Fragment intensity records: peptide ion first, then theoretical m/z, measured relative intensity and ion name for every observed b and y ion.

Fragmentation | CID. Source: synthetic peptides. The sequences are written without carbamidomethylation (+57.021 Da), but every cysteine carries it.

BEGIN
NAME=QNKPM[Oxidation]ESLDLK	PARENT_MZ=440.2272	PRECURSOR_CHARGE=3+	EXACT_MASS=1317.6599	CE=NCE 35
peak_mz;INTENSITY;label
147.113;3;y1+
186.106;1;b3++
188.116;1;y3++
234.632;1;b4++
243.109;4;b2+
260.197;100;y2+
288.174;1;y5++
308.150;1;b5++
352.695;2;y6++
371.204;1;b3+
375.224;6;y3+
416.187;2;b7++
426.213;3;y7++
468.257;1;b4+
474.739;3;y8++
488.308;9;y4+
530.242;80;b9++
538.786;7;y9++
575.340;7;y5+
586.784;2;b10++
595.808;7;y10++
615.292;1;b5+
704.383;5;y6+
744.334;1;b6+
831.367;1;b7+
944.451;1;b8+
948.471;1;y8+
END

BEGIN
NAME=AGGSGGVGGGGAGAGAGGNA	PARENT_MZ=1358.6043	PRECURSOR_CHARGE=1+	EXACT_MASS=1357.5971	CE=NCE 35
peak_mz;INTENSITY;label
446.199;3;y6+
486.231;1;b7+
574.258;16;y8+
600.274;1;b9+
645.295;12;y9+
702.317;14;y10+
714.317;2;b11+
759.338;25;y11+
785.354;16;b12+
816.359;28;y12+
842.375;12;b13+
873.381;100;y13+
913.412;36;b14+
970.434;9;b15+
972.449;15;y14+
1029.471;21;y15+
1041.471;39;b16+
1086.492;32;y16+
1098.492;21;b17+
1155.514;13;b18+
1173.524;13;y17+
1230.546;50;y18+
1269.557;73;b19+
1287.567;16;y19+
END

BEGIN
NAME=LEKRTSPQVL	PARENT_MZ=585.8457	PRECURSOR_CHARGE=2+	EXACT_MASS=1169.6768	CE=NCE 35
peak_mz;INTENSITY;label
231.170;2;y2+
243.134;5;b2+
359.229;1;y3+
371.229;1;b3+
406.735;1;b7++
456.282;11;y4+
464.782;39;y8++
470.764;21;b8++
520.298;100;b9++
527.330;4;b4+
529.304;7;y9++
543.314;1;y5+
628.378;2;b5+
644.361;1;y6+
715.410;9;b6+
800.462;3;y7+
812.462;1;b7+
928.557;3;y8+
940.521;6;b8+
1039.589;1;b9+
1057.600;1;y9+
END